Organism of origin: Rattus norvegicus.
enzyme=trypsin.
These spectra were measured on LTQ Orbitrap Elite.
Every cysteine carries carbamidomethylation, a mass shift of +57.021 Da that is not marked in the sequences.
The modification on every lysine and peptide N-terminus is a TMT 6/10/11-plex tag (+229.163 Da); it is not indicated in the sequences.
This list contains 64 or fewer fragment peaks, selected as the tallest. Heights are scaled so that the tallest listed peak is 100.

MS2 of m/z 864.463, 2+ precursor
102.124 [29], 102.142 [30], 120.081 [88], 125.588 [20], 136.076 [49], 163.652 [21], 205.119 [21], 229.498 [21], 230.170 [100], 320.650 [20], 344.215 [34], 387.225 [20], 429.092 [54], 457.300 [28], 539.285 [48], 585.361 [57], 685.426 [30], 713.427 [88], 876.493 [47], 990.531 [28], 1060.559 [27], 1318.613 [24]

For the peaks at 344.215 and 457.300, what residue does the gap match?
Subtraction gives 113.085, which matches the residue mass of leucine or isoleucine (L/I) (113.084).

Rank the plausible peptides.
NIQQYNSFVSLSV
Confidence: 99%

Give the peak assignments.
120.08 = imm(F) | 136.08 = imm(Y) | 205.12 = y2 | 230.17 = cleaved tag | 344.22 = b1 | 387.23 = y4-18 | 457.30 = b2 | 585.36 = b3 | 685.43 = a4 | 713.43 = b4 | 876.49 = b5 | 990.53 = b6

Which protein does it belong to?
cAMP-dependent protein kinase type I-alpha regulatory subunit (Prkar1a, P09456), residues 369 to 381; the same sequence is also encoded elsewhere (other genes: 1).

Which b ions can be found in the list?
b1, b2, b3, b4, b5 and b6.

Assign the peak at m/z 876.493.
The peak at m/z 876.493 belongs to b5, i.e. the first 5 residues (NIQQY), charge 1+.